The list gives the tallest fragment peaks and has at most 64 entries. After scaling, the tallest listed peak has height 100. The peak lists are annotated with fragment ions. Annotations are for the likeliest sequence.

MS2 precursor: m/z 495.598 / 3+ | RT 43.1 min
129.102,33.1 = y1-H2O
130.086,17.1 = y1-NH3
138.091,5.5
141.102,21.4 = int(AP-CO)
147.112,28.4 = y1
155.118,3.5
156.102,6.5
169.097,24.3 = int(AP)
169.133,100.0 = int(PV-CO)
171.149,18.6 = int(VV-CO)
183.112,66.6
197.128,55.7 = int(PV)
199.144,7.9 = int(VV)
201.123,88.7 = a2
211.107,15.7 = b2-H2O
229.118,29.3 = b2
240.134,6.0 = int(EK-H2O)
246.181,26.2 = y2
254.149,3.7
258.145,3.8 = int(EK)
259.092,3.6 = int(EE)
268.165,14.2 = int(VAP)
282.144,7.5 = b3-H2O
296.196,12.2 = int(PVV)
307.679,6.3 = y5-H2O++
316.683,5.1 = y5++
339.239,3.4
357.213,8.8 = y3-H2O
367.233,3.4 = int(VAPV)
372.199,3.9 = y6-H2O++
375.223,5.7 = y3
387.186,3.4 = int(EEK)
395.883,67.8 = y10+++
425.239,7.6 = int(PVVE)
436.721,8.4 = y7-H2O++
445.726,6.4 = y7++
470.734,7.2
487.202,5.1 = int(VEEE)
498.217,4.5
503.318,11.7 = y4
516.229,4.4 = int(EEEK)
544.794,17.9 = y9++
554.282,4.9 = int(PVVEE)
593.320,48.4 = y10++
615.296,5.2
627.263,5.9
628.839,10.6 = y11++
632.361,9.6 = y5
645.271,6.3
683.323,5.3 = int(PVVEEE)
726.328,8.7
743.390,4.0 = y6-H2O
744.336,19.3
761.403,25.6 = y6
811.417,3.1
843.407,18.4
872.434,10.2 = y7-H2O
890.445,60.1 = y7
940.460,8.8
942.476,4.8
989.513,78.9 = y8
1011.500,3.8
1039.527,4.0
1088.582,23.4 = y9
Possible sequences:
1. EVAPVVEEEKEVK	high, 99%
Mods: none; Elemental formula: C65H109N15O24; Backbone bonds with an ion: 11 of 12; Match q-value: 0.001; Protein's organism: Marchantia polymorpha; Observed mass: 1483.772 Da; Cleavage: one end was not made by the enzyme; Stretches of unproven order: E1-V2

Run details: Species of origin: Marchantia polymorpha. The sample was digested using trypsin. Instrument and fragmentation method: Orbitrap Exploris 480, HCD.